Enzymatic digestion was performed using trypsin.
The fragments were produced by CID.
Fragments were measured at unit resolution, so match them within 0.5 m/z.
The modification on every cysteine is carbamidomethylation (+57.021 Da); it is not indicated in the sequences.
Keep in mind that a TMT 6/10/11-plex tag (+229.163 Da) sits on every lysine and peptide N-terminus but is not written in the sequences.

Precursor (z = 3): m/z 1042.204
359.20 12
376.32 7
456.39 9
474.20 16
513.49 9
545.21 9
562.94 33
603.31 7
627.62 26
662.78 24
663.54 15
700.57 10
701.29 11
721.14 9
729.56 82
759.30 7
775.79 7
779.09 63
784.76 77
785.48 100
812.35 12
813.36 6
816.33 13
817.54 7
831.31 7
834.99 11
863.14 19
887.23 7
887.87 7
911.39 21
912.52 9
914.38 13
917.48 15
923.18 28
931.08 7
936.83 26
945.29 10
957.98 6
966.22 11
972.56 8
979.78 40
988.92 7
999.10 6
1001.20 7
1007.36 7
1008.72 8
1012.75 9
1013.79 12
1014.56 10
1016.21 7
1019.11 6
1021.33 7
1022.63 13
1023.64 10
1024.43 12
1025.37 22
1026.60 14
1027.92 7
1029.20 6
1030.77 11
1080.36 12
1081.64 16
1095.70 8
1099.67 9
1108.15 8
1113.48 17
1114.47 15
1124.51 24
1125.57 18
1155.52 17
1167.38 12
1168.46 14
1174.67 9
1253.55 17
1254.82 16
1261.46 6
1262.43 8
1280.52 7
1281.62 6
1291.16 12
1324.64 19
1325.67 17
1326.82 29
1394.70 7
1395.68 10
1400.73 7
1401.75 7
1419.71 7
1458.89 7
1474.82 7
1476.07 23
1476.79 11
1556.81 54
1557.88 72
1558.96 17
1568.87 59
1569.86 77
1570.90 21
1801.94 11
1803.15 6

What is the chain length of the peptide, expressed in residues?
Length: 26 residues.

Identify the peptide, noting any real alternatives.
AFSNYVNVEFGVPFPNPANDLSDLLR
Match confidence: 99%
Alternatives: none close

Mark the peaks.
603.31,y5
831.31,y7
945.29,y8
1113.48,y10
1324.64,y12
662.78,y12²⁺
1568.87,y14
784.76,y14²⁺
863.14,y16²⁺
936.83,y17²⁺
1001.20,y18²⁺
812.35,b5
911.39,b6
1025.37,b7
1124.51,b8
562.94,b8²⁺
1253.55,b9
1400.73,b10
729.56,b11²⁺
1556.81,b12
779.09,b12²⁺
1261.46,b21²⁺
1476.07,b25²⁺
1007.36,b7-H2O
1081.64,b18-H2O²⁺
912.52,b6 M+1
1114.47,y10 M+1
1125.57,b8 M+1
1325.67,y12 M+1
1401.75,b10 M+1

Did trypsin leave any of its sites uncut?
Count: 0.

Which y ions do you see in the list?
y5, y7, y8, y10, y12, y14, y16, y17 and y18.

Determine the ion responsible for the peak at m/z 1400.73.
Ion b10 is the peak at m/z 1400.73: the first 10 residues (AFSNYVNVEF), charge 1+.